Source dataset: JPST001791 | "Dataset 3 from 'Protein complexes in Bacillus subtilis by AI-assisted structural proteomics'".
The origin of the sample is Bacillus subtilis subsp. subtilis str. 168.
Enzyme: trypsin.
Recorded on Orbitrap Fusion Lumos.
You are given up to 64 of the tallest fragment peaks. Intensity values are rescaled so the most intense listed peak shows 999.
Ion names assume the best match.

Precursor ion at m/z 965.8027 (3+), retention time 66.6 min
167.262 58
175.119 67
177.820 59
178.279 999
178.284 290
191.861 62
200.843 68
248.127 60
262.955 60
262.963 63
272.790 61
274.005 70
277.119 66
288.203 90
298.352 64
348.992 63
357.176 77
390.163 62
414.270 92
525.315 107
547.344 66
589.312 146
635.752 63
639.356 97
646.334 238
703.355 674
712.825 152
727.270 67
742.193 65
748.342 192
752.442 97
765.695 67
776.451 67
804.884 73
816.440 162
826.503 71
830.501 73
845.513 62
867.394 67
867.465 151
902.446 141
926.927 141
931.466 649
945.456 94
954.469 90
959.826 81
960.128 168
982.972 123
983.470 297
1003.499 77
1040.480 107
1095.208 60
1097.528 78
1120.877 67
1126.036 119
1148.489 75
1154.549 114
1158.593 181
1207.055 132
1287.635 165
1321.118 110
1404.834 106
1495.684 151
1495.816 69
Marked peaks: 175.12: y1 +R, 288.20: y2 +L, 589.31: y5 +PGM(ox), 646.33: y6 +G, 703.36: y7 +G, 816.44: y8 +I, 931.47: y9 +D, 1158.59: y11 +NI, 1287.64: y12 +E, 902.45: b8, 1003.50: b9 +T, 712.83: b12(2+) +YEE, 1495.68: b13 +A, 748.34: b13(2+), 804.88: b14(2+) +I, 982.97: b17(2+) +ENI, 1040.48: b18(2+) +D, 525.32: y5-CH4SO, 639.36: y7-CH4SO, 752.44: y8-CH4SO, 867.47: y9-CH4SO, 960.13: parent-NH3(3+), 357.18: int. IEN
Interpretation: ETISKEDVTYEEAIENIDIGGPGM(ox)LR
Confidence: 0.98
Other possibilities: none
Chemical formula: C123H199N31O47S; Theoretical neutral mass: 2894.3855 Da; Bond coverage: 13 of 25; Organism: Bacillus subtilis; Neutral mass: 2894.386 Da